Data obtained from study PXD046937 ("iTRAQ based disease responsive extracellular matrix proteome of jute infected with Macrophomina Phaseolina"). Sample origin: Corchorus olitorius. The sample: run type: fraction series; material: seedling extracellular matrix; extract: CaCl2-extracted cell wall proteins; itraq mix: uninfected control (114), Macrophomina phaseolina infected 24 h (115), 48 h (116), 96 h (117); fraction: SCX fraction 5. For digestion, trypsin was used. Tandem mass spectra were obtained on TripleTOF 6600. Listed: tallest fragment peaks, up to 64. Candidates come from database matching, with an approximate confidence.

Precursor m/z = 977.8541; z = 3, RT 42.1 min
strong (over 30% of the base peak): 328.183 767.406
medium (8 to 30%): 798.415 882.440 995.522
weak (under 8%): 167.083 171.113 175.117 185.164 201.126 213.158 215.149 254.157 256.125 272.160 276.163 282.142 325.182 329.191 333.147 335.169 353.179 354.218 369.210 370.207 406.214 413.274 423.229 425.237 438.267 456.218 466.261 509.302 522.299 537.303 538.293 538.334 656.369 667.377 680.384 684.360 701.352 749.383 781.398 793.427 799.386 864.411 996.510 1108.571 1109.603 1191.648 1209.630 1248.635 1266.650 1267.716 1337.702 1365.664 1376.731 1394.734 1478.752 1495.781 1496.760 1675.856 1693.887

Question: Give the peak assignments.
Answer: 175.117 [y1 +R] | 276.163 [y2 +T] | 423.229 [y3 +F] | 522.299 [y4 +V] | 680.384 [y6 +GT] | 767.406 [y7 +S] | 882.440 [y8 +D] | 995.522 [y9 +I] | 1108.571 [y10 +I] | 1209.630 [y11 +T] | 1266.650 [y12 +G] | 1337.702 [y13 +A] | 1394.734 [y14 +G] | 1495.781 [y15 +T] | 1693.887 [y17 +PT] | 213.158 [b2 +IV] | 328.183 [b3 +D] | 538.334 [b5 +IP] | 793.427 [b8 +PSA] | 406.214 [y3-NH3] | 749.383 [y7-H2O] | 864.411 [y8-H2O] | 1191.648 [y11-H2O] | 1248.635 [y12-H2O] | 1376.731 [y14-H2O] | 1478.752 [y15-NH3] | 1675.856 [y17-H2O] | 185.164 [a2] | 201.126 [int(TV)] | 256.125 [int(PSA)] | 272.160 [int(SAL)] | 282.142 [int(PPS)] | 353.179 [int(PPSA)] | 369.210 [int(PSAL)] | 425.237 [int(VDIP)] | 466.261 [int(PPSAL)] | 537.303 [int(PPSALA)] | 329.191 [b3 isotope] | 996.510 [y9 isotope]

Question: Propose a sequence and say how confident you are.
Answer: IVDIPPSALAFNPTTGAGTIIDSGTVFTR
Probability correct: 99%